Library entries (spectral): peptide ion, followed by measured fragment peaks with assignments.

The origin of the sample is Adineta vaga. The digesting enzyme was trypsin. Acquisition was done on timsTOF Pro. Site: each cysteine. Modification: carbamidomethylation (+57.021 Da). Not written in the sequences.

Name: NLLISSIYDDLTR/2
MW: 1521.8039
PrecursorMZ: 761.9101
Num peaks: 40
228.135 13 b2
313.223 7 a3
324.193 5 b3-17
341.219 54 b3
378.131 23
389.257 11 y3
414.181 8
432.190 6
449.190 7
454.303 19 b4
477.196 14
504.280 10 y4
505.244 7
541.337 6 b5
545.275 4
572.353 5
576.278 9
593.304 23
619.308 13 y5
632.307 5
675.346 19
703.402 5
706.393 28
782.368 49 y6
788.431 11
800.452 19
819.473 17
890.513 15
895.452 20 y7
919.472 8
923.440 6
947.522 8
976.496 24
982.485 47 y8
1047.530 28
1058.547 7
1069.515 100 y9
1147.599 5
1182.602 47 y10
1295.679 15 y11
Estimated confidence: near certain

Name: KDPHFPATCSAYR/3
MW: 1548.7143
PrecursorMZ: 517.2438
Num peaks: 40
328.668 20
350.146 17 int DPH
441.902 25
457.249 16
461.217 20 b4-17
462.623 16
463.215 40 y8(2+)
465.224 18
469.224 19
475.231 20
478.238 41 b4
496.259 28 y4
511.245 38 precursor-18(3+)
511.906 19
553.772 17
578.292 18
580.297 22
599.248 18
608.285 17 b5-17
616.271 34
621.264 17
625.310 100 b5
626.323 29
630.834 27
644.801 20 y11-18(2+)
645.289 34 y11-17(2+)
653.800 39 y11(2+)
656.283 41 y5
661.274 29
678.309 21
680.333 17
729.352 24
757.331 95 y6
758.318 25
828.364 42 y7
829.394 20
872.399 25
925.410 38 y8
927.422 20
1072.498 17 y9
Estimated confidence: near certain

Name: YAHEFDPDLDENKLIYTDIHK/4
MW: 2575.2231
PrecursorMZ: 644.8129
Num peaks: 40
226.121 13
267.110 11 int HE
285.184 10
372.165 27 b3
382.156 12 b6(2+)
488.696 11
501.213 25 b4
512.280 19 y4
529.212 17
595.331 9 y5-18
600.244 14
600.309 12
605.320 31 y15(3+)
613.333 50 y5
623.855 15
640.571 12
648.283 15 b5
687.376 12 y11(2+)
692.321 14
695.376 11
696.361 14
713.383 10
737.390 11
741.286 10
744.889 50 y12(2+)
745.297 20 b6-18
748.860 10
763.305 100 b6
776.394 62 y6
801.938 12
812.313 12
838.395 12
844.386 14 b14(2+)
858.949 9 y14(2+)
859.449 12 y14(2+)+i
889.475 46 y7
890.462 11
907.466 22 y15(2+)
975.383 35 b8
1002.561 26 y8
Estimated confidence: near certain